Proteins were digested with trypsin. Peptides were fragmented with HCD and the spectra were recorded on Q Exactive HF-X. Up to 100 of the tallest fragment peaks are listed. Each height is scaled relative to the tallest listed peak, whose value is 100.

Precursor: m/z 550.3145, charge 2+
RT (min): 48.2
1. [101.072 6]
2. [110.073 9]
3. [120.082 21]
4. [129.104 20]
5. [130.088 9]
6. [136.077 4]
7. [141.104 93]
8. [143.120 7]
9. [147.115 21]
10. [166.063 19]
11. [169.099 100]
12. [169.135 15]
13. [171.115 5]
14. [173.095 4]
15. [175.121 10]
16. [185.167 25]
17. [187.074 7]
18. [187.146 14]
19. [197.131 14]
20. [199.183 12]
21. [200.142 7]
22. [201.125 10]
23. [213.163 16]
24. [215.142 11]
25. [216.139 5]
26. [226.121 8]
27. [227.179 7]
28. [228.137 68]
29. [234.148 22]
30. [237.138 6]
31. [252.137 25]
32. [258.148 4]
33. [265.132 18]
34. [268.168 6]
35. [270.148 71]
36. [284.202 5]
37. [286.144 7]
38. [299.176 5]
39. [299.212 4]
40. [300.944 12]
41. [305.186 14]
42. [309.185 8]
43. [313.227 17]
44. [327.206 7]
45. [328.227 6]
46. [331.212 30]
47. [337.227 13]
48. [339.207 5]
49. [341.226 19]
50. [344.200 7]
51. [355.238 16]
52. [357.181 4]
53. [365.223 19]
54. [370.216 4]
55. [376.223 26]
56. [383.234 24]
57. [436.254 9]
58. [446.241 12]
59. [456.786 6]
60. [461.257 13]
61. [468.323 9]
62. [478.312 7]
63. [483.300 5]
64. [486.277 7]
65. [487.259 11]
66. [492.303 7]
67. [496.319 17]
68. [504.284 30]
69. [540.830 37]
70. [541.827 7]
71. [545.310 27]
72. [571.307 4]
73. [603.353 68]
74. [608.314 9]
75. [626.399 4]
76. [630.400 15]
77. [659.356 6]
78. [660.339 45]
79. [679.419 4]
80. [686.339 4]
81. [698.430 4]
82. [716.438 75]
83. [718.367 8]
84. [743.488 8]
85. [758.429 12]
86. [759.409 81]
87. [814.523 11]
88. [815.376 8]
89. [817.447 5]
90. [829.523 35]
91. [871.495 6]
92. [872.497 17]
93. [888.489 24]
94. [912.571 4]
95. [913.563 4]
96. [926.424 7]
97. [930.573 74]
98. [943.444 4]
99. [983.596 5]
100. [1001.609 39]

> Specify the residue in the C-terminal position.
Arginine, symbol R.

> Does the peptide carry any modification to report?
Yes, the peptide carries deamidation on N8.

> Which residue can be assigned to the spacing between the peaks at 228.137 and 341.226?
The gap comes to 113.089. The residue that fits is leucine or isoleucine (L/I), residue mass 113.084.

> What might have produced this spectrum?
GGLIVDVN[+0.9840]GVR
Match probability: 99%
Could also be: none found

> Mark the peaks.
175.121 y1, 200.142 a3, 228.137 b3, 313.227 a4, 331.212 y3, 341.226 b4, 446.241 y4, 545.310 y5, 660.339 y6, 759.409 y7, 872.497 y8